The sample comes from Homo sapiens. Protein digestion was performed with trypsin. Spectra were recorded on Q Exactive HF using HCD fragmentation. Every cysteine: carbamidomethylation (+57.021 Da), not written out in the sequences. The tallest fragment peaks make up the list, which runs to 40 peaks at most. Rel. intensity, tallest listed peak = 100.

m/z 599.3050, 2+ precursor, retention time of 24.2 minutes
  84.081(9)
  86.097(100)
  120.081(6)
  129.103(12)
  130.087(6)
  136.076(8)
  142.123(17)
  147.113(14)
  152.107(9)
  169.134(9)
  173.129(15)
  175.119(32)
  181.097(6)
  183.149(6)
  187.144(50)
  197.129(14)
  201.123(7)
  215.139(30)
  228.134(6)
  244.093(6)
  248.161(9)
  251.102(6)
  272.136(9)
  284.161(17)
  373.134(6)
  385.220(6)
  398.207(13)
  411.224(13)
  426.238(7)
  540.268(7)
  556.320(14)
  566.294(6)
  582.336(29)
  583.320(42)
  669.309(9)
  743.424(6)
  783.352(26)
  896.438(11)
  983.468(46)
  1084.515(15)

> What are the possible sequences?
1. LTSLNEEYTK - high

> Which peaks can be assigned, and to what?
86.097: imm(L/I), 187.144: a(2), 983.468: y(8), 215.139: b(2), 783.352: y(6), 284.161: b(3)-H2O, 1084.515: y(9), 173.129: internal-SL-CO, 147.113: y(1), 197.129: b(2)-H2O, 411.224: y(3), 129.103: y(1)-H2O, 896.438: y(7), 248.161: y(2), 84.081: imm(K-NH3), 669.309: y(5), 136.076: imm(Y), 201.123: internal-SL, 540.268: y(4), 373.134: internal-NEE, 228.134: internal-LN, 244.093: internal-NE, 130.087: y(1)-NH3

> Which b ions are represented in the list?
b2.

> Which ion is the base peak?
m/z 86.097, ion imm(L/I), the immonium ion of leucine or isoleucine.

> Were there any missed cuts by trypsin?
It has none.

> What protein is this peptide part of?
DNA mismatch repair protein Msh2 (MSH2, P43246), residues 556 to 565.